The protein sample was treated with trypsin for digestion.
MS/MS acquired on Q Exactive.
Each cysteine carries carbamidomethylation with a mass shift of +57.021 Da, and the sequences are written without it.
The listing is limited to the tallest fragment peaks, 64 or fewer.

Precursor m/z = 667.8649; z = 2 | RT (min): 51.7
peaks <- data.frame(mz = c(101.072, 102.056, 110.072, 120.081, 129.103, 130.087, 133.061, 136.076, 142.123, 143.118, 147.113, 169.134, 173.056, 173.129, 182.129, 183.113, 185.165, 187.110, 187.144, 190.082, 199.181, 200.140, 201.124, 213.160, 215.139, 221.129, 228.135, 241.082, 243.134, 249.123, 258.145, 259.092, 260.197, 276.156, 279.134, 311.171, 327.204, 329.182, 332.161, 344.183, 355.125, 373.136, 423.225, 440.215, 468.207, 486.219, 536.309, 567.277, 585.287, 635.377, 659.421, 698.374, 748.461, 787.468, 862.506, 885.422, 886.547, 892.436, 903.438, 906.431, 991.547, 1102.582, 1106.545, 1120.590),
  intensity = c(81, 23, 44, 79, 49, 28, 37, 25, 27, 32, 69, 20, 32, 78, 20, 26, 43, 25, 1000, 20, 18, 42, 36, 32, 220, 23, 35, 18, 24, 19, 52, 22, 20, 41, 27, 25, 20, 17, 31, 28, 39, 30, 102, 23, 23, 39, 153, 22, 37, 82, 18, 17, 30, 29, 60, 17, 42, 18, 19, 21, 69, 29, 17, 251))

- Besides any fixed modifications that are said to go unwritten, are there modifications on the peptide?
  Negative.

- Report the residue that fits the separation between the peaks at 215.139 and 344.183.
  gap=129.044; residue=glutamate (E); residue mass=129.043

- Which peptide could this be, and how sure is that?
  TIEENLVLFEK, very high, 99%

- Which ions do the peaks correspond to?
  [(147.11, "y1 +K"), (276.16, "y2 +E"), (423.23, "y3 +F"), (536.31, "y4 +L"), (635.38, "y5 +V"), (748.46, "y6 +L"), (862.51, "y7 +N"), (991.55, "y8 +E"), (1120.59, "y9 +E"), (215.14, "b2 +TI"), (344.18, "b3 +E"), (129.10, "y1-H2O"), (130.09, "y1-NH3"), (258.15, "y2-H2O"), (1102.58, "y9-H2O"), (187.14, "a2"), (185.17, "int. LV-CO"), (200.14, "int. NL-CO"), (213.16, "int. LV"), (228.14, "int. NL"), (241.08, "int. EE-H2O"), (243.13, "int. IE"), (259.09, "int. EE"), (327.20, "int. NLV"), (355.13, "int. EEN-H2O"), (373.14, "int. EEN"), (486.22, "int. IEEN"), (102.06, "Imm-E"), (120.08, "Imm-F")]

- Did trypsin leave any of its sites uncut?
  Missed cleavages: none.

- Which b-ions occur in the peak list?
  b2 and b3.

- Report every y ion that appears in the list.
  y1, y2, y3, y4, y5, y6, y7, y8 and y9.

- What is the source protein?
  Glutamine--tRNA ligase (glnS, Q7N743), residues 150 to 160.